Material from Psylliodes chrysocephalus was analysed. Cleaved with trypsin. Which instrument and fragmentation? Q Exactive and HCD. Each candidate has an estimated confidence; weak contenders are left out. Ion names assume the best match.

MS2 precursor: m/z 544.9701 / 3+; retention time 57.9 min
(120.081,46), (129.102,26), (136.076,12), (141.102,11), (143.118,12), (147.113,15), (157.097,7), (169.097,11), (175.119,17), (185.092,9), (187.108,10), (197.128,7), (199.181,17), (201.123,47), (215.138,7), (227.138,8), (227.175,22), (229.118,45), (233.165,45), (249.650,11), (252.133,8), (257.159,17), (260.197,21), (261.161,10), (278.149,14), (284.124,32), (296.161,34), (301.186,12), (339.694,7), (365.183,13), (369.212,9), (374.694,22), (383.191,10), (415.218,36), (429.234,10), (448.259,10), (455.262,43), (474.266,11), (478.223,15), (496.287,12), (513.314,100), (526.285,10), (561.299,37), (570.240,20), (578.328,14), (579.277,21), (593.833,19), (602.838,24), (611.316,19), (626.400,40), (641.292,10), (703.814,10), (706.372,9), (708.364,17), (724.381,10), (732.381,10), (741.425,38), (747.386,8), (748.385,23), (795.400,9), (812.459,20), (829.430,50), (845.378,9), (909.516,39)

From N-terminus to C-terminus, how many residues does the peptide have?
The peptide has 15 residues.

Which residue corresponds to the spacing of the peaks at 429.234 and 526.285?
Peak-to-peak difference 97.051; matches proline (P), residue mass 97.053.

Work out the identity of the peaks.
513.314 (y4), 201.123 (a2), 229.118 (b2), 455.262 (y8^2+), 626.400 (y5), 909.516 (y8), 741.425 (y6), 296.161 (PPT internal), 284.124 (PAD internal), 602.838 (y11^2+), 579.277 (PPTPAD internal), 812.459 (y7), 593.833 (y11-H2O^2+), 175.119 (y1), 257.159 (y4^2+), 278.149 (PPT-H2O internal), 496.287 (y4-NH3), 526.285 (b5), 724.381 (b7), 429.234 (b4), 383.191 (SPPT internal), 706.372 (b7-H2O)

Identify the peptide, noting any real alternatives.
VELSPPTPADIPQIR
Assignment confidence: 0.99

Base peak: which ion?
At m/z 513.314: y4, corresponding to the last 4 residues (PQIR), charge 1+.

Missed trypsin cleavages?
Zero missed sites.

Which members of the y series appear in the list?
y1, y4, y5, y6, y7, y8 and y11.

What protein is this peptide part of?
ATP synthase subunit g (PSYICH_LOCUS479, A0A9P0G6K1), residues 32 to 46.